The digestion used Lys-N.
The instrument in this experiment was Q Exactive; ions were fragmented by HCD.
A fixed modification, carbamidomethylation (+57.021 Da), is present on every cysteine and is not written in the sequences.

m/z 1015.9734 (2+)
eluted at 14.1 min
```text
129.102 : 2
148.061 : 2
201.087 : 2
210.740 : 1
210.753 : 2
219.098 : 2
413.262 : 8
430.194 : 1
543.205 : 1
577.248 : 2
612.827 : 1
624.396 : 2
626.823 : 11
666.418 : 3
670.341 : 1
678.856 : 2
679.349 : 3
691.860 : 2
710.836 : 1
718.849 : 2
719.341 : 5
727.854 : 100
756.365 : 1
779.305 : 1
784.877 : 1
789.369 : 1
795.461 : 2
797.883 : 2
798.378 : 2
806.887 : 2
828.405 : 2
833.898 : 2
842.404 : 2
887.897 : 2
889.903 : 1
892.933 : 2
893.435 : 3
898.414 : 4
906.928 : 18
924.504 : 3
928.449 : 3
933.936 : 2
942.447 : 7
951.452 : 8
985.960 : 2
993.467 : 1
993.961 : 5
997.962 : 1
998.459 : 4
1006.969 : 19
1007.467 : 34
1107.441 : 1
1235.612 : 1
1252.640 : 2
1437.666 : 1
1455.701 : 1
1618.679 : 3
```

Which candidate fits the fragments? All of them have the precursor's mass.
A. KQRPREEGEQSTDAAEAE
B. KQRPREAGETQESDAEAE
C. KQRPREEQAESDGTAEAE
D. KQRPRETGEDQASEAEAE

Choice C (KQRPREEQAESDGTAEAE).

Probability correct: 0.99
Marked peaks:
- y1, 148.06
- y2-H2O, 201.09
- y2, 219.10
- b3, 413.26
- y6, 577.25
- b10++, 626.82
- b5, 666.42
- b11++, 670.34
- b12-H2O++, 718.85
- b12-NH3++, 719.34
- b12++, 727.85
- b13++, 756.37
- y8, 779.31
- b6, 795.46
- b14-H2O++, 797.88
- b14-NH3++, 798.38
- b14++, 806.89
- b15-NH3++, 833.90
- b15++, 842.40
- y16++, 887.90
- b16-NH3++, 898.41
- b16++, 906.93
- b7, 924.50
- b17-NH3++, 933.94
- b17++, 942.45
- prec-H2O++, 1006.97
- prec-NH3++, 1007.47
- y11, 1107.44
- b10-NH3, 1235.61
- b10, 1252.64
- b12-NH3, 1437.67
- y15, 1618.68